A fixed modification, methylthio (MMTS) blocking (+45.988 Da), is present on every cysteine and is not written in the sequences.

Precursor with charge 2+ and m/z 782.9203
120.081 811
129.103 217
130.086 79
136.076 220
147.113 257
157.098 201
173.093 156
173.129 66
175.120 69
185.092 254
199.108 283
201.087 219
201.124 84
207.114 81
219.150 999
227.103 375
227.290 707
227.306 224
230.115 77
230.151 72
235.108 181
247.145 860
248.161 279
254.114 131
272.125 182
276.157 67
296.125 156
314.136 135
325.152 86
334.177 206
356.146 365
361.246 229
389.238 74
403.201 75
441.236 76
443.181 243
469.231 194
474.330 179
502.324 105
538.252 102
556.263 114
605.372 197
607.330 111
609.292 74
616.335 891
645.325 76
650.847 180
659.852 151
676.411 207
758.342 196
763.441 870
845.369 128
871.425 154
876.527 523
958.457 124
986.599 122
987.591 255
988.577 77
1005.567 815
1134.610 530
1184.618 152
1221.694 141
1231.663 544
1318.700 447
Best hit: VFSPEEISAMILTK
Confidence in the match: almost certain
Chemical formula: C71H117N15O22S | Theoretical neutral mass: 1563.8218 Da | Error: +2.7 ppm | Order not fixed by the main ion series: V1-F2
Marked peaks: a(2) = 219.150, y(11) 2+ = 616.335, y(7) = 763.441, b(2) = 247.145, y(9) = 1005.567, imm F = 120.081, y(11) = 1231.663, y(10) = 1134.610, y(8) = 876.527, y(12) = 1318.700, internal-PE = 227.103, internal-PEE = 356.146, internal-PE-CO = 199.108, y(2) = 248.161, y(1) = 147.113, internal-SP = 185.092, internal-SPEE = 443.181, y(3) = 361.246, y(1)-H2O = 129.103, y(6) = 676.411, b(3) = 334.177, internal-SP-CO = 157.098, y(5) = 605.372, internal-PEEI = 469.231, internal-FS = 235.108, y(12)-H2O 2+ = 650.847, y(4) = 474.330, internal-SPE-H2O = 296.125, b(8)-H2O = 871.425, y(12) 2+ = 659.852, internal-SPE = 314.136, internal-PEEIS = 556.263, y(11)-H2O 2+ = 607.330, internal-IS = 201.124, internal-FS-CO = 207.114, y(1)-NH3 = 130.086, internal-ISAM = 403.201, y(2)-H2O = 230.151, internal-IS-CO = 173.129

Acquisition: Source species: Arabidopsis thaliana. Conditions of this sample: strain: Col-0; material: seedlings, 7-day-old; extract: streptavidin pull-down of biotinylated proteins, on-bead trypsin digest. Digest: trypsin. MS instrument: Orbitrap Exploris 480 | fragmentation: HCD.